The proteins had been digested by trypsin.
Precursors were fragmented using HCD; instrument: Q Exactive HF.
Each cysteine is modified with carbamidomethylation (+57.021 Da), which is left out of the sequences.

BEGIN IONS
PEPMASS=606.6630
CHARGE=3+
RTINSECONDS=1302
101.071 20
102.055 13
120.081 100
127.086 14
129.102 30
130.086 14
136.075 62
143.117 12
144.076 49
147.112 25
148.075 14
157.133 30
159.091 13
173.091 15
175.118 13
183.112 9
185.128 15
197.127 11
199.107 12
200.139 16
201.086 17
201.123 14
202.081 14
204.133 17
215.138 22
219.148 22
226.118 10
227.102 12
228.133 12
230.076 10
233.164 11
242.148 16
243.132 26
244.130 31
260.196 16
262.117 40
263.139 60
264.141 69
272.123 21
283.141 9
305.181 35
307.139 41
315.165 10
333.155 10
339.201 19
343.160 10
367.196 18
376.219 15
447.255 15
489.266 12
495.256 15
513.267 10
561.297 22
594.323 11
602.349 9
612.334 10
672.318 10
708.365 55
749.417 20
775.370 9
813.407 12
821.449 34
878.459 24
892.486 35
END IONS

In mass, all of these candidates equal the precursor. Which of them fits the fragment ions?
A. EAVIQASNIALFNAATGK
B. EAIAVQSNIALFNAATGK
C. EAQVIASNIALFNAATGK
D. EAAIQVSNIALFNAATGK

Answer: D
Matched fragment ions of the b and y series: 12 for A, 12 for B, 12 for C and 14 for D.

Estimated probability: 0.99
Ions assigned: 101.071 is imm(Q); 102.055 is a1; 120.081 is imm(F); 129.102 is y1-H2O; 130.086 is y1-NH3; 147.112 is y1; 173.091 is a2; 201.086 is b2; 204.133 is y2; 244.130 is a3; 272.123 is b3; 305.181 is y3; 315.165 is int(QVS); 333.155 is int(FNA); 367.196 is b4-H2O; 376.219 is y4; 447.255 is y5; 495.256 is b5-H2O; 513.267 is b5; 561.297 is y6; 594.323 is b6-H2O; 612.334 is b6; 708.365 is y7; 813.407 is b8; 821.449 is y8; 892.486 is y9